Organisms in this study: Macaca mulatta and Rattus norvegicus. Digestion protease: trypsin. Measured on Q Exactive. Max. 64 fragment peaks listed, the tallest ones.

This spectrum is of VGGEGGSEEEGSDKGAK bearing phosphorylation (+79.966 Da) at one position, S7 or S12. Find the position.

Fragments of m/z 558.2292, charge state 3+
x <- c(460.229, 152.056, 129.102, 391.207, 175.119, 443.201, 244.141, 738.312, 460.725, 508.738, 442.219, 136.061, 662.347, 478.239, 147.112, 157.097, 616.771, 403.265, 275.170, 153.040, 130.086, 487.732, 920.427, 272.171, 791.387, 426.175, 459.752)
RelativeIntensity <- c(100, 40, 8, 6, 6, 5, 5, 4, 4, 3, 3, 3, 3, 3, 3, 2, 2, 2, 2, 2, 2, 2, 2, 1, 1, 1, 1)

A modification at S7 accounts for y7 at 662.347, y8 at 791.387 and y9 at 920.427, whereas one at S12 does not. The modified site is S7, giving VGGEGGS[+79.9663]EEEGSDKGAK.

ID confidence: 0.99
Assigned peaks: 129.102 is a2, 130.086 is y1-17, 147.112 is y1, 157.097 is b2, 275.170 is y3, 403.265 is y4, 616.771 is y13-98^2, 662.347 is y7, 738.312 is y16-98^2, 791.387 is y8, 920.427 is y9